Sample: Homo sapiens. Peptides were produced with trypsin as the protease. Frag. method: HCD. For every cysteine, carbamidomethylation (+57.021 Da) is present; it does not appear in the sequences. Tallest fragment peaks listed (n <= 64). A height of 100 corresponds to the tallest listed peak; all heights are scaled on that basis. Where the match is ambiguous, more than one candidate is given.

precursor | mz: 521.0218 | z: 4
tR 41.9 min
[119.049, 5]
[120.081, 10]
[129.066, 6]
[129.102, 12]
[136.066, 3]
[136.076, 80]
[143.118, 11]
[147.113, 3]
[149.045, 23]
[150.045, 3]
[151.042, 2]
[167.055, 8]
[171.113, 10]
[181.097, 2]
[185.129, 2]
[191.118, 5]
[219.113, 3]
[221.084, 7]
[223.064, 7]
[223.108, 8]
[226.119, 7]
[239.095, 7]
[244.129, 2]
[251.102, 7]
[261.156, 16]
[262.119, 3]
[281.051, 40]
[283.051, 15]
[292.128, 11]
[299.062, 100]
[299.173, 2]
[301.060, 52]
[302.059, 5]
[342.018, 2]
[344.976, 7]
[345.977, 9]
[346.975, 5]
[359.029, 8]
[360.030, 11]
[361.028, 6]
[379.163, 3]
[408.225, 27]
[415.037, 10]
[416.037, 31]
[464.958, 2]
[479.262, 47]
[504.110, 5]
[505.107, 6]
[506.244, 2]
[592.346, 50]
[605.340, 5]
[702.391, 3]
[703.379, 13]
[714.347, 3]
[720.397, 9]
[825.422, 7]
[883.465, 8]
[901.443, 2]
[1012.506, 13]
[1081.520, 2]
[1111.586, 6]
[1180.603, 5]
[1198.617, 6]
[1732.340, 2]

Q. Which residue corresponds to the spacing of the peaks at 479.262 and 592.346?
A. The difference is 113.084, which corresponds to leucine or isoleucine (L/I), residue mass 113.084.

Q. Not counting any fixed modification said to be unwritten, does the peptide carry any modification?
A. The answer is no.

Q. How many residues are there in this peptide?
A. 18 residues.

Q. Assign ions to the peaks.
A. y1 +K 147.113, y2 +N 261.156, y3 +F 408.225, y4 +A 479.262, y5 +L 592.346, b2 +VA 171.113, b3 +Q 299.173, b8 883.465, b9 +E 1012.506, b10 +V 1111.586, b11 +S 1198.617, y1-H2O 129.102, y2-NH3 244.129, y6-NH3 703.379, b11-H2O 1180.603, a2 143.118, int(LA) 185.129, int(AF-CO) 191.118, int(AF) 219.113, int(SY-CO) 223.108, int(SY) 251.102, int(FN) 262.119, int(YQ) 292.128, int(SYQ) 379.163, immonium F 120.081, immonium Y 136.076

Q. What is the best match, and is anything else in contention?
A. VAQGIREEEVSYQLAFNK
Confidence: near certain

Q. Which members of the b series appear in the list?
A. b2, b3, b8, b9, b10 and b11.

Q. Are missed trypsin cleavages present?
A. After R6; 1 in total.

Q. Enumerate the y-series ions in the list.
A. y1, y2, y3, y4 and y5.